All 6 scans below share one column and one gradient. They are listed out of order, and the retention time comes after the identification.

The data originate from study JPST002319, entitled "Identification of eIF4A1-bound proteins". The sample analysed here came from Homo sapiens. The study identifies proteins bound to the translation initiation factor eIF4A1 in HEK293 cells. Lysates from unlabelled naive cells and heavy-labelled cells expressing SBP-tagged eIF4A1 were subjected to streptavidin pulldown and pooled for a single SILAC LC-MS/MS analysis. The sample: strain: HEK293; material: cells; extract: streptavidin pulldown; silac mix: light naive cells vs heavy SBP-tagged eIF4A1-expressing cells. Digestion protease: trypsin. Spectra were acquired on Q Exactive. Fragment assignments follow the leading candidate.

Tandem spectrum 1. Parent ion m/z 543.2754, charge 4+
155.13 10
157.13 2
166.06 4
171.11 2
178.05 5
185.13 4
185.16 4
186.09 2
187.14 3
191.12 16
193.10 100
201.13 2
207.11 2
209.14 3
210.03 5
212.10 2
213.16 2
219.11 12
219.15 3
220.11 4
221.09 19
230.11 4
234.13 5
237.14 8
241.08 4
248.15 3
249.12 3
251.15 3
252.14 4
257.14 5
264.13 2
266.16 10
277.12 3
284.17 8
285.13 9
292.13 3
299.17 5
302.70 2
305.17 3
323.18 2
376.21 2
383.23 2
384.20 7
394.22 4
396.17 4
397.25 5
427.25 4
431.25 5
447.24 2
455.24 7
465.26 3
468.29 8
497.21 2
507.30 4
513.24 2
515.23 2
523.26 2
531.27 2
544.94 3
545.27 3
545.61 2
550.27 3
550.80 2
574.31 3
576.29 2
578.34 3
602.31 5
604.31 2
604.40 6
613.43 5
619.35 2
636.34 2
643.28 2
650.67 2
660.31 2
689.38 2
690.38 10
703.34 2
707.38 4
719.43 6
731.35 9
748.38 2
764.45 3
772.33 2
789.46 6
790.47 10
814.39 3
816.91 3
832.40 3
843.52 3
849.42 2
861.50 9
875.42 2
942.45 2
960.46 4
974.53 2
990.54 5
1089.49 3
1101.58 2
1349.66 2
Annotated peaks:
155.13,y1 +K[+8.0142]
284.17,y2 +E
397.25,y3 +I
468.29,y4 +A
604.40,y5 +K[+8.0142]
302.70,y5^2+
719.43,y6 +D
790.47,y7 +A
861.50,y8 +A
431.25,y8^2+
990.54,y9 +E
748.38,y13^2+
816.91,y14^2+ +H
544.94,y14^3+
650.67,y17^3+ +AFV
221.09,b2 +GY
292.13,b3 +A
266.16,y2-H2O
1101.58,y10-NH3
550.80,y10-H2O^2+
193.10,a2
264.13,a3
157.13,internal-AI-CO
185.13,internal-AI
191.12,internal-AF-CO
209.14,internal-VH-CO
212.10,internal-TQ-H2O
219.11,internal-AF
230.11,internal-TQ
237.14,internal-VH
249.12,internal-FE-CO
252.14,internal-DK[+8.0142]
257.14,internal-HF-CO
277.12,internal-FE
285.13,internal-HF
323.18,internal-ADK[+8.0142]
384.20,internal-FVH
394.22,internal-AADK[+8.0142]
455.24,internal-AFVH
513.24,internal-VHFE
515.23,internal-HFET
531.27,internal-FVHF
Ranked matches:
* GYAFVHFETQEAADK[+8.0142]AIEK[+8.0142]: 99%
Eluted at 61.9 min

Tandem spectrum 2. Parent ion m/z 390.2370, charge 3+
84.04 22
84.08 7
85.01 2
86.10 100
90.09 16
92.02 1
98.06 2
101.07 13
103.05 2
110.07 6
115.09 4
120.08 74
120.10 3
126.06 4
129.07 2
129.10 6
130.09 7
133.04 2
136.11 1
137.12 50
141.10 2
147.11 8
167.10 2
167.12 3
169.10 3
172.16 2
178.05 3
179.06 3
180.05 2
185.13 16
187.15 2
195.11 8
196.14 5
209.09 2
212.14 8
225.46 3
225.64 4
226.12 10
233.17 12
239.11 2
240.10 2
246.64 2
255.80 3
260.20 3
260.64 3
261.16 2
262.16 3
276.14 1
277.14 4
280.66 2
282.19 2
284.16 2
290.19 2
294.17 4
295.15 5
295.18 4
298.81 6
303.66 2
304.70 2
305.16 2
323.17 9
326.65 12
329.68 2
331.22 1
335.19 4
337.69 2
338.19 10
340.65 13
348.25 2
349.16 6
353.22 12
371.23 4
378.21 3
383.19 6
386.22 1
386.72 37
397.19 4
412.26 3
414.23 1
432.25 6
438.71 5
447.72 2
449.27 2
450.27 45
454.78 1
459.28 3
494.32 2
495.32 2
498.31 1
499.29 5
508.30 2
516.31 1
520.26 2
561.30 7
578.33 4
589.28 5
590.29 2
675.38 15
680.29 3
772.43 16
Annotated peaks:
185.13,y1 +R[+10.0083]
353.22,y3 +PA
450.27,y4 +P
225.64,y4^2+
578.33,y5 +Q
675.38,y6 +P
338.19,y6^2+
772.43,y7 +P
386.72,y7^2+
454.78,y8^2+ +K[+8.0142]
261.16,b2 +LF
494.32,b4 +K[+8.0142]P
167.12,y1-H2O
561.30,y5-NH3
329.68,y6-NH3^2+
378.21,y7-NH3^2+
233.17,a2
141.10,internal-PA-CO
169.10,internal-PA
195.11,internal-PP
226.12,internal-PQ
323.17,internal-PPQ
331.22,internal-K[+8.0142]PP
459.28,internal-K[+8.0142]PPQ
84.04,imm(Q-NH3)
86.10,imm(L/I)
101.07,imm(Q)
120.08,imm(F)
Ranked matches:
* LFK[+8.0142]PPQPPAR[+10.0083]: 99%
Eluted at 45.4 min

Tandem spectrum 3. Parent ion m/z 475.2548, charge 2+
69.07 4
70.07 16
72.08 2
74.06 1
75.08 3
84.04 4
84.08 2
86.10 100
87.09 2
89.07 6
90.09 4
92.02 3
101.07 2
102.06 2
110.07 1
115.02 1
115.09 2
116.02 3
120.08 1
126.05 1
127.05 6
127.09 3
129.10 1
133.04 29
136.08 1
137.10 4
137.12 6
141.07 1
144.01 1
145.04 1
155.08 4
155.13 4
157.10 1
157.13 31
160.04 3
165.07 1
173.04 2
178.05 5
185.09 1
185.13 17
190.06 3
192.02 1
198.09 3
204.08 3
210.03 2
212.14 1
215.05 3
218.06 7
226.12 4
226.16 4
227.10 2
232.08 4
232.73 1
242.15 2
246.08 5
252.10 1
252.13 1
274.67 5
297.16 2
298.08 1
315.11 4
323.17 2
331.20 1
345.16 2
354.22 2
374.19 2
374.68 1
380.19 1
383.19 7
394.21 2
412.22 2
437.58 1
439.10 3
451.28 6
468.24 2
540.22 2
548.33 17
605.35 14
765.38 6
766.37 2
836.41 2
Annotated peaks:
155.13,y1 +K[+8.0142]
226.16,y2 +A
354.22,y3 +Q
451.28,y4 +P
548.33,y5 +P
274.67,y5^2+
605.35,y6 +G
765.38,y7 +C[+57.0215]
383.19,y7^2+
836.41,y8 +A
185.13,b2 +IA
345.16,b3 +C[+57.0215]
137.12,y1-H2O
374.68,y7-NH3^2+
157.13,a2
127.09,internal-GP-CO
155.08,internal-GP
190.06,internal-C[+57.0215]G-CO
204.08,internal-AC[+57.0215]-CO
218.06,internal-C[+57.0215]G
226.12,internal-PQ
232.08,internal-AC[+57.0215]
252.13,internal-GPP
297.16,internal-PQA
315.11,internal-C[+57.0215]GP
323.17,internal-PPQ
380.19,internal-GPPQ
394.21,internal-PPQA
70.07,imm(P)
84.04,imm(Q-NH3)
86.10,imm(L/I)
101.07,imm(Q)
133.04,imm(C(cam))
Ranked matches:
* IAC[+57.0215]GPPQAK[+8.0142]: 99%
Eluted at 28.2 min

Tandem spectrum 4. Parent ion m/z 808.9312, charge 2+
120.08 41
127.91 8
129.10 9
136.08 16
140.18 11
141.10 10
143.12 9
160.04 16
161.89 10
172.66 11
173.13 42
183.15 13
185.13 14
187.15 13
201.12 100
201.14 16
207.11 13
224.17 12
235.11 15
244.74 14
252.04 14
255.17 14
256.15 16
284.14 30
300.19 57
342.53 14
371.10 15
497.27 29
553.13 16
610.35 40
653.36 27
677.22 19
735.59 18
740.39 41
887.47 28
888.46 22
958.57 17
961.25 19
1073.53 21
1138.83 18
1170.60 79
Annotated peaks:
185.13,y1 +R[+10.0083]
653.36,y7
740.39,y8 +S
887.47,y9 +F
1073.53,y10 +W
1170.60,y11 +P
201.12,b2 +SL
300.19,b3 +V
173.13,a2
207.11,internal-FS-CO
235.11,internal-FS
256.15,internal-PW-CO
284.14,internal-PW
120.08,imm(F)
Ranked matches:
* SLVFPWFSPGGSGLR[+10.0083]: 90%
Eluted at 95.8 min

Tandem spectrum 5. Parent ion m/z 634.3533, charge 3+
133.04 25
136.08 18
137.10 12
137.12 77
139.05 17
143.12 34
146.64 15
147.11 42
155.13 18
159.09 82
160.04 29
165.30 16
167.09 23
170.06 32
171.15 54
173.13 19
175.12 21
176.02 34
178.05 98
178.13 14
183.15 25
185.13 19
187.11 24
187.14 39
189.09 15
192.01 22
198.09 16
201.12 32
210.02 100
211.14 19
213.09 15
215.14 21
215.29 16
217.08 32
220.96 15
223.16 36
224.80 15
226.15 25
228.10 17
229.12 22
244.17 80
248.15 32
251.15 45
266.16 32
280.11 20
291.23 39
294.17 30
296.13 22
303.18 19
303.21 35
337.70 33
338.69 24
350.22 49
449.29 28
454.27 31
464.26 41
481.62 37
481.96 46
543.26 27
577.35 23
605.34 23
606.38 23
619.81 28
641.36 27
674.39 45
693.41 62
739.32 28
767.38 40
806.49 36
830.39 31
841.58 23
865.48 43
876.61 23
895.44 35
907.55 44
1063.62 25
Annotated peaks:
155.13,y1 +K[+8.0142]
291.23,y2 +K[+8.0142]
606.38,y5 +SVE
693.41,y6 +S
806.49,y7 +I
907.55,y8 +T
454.27,y8^2+
1063.62,y10 +GV
251.15,b2 +HI
350.22,b3 +V
449.29,b4 +V
767.38,b7 +SC[+57.0215]A
895.44,b9 +AG
137.12,y1-H2O
338.69,y6-NH3^2+
223.16,a2
133.04,imm(C(cam))
Ranked matches:
* HIVVSC[+57.0215]AAGVTISSVEK[+8.0142]K[+8.0142]: 99%
Eluted at 53.5 min

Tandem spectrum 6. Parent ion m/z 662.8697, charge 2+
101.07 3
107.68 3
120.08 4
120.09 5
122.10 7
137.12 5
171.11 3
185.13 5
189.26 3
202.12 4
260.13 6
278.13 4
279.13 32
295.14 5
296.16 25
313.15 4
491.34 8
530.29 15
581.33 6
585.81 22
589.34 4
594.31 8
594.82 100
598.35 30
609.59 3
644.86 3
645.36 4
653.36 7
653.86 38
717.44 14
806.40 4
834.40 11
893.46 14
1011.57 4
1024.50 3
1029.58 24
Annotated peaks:
491.34,y4
717.44,y6 +PE
1029.58,y9 +PSQ
598.35,y10^2+ +R[+10.0083]
296.16,b2 +ER[+10.0083]
834.40,b7
585.81,b10^2+ +GLR[+10.0083]
137.12,y1-H2O
1011.57,y9-H2O
589.34,y10-H2O^2+
279.13,b2-NH3
806.40,a7
653.86,prec-H2O^2+
171.11,internal-GL
295.14,internal-PSQ-H2O
313.15,internal-PSQ
101.07,imm(Q)
Ranked matches:
* ER[+10.0083]PSQPEGLR[+10.0083]K[+8.0142]: 99%
Eluted at 24.3 min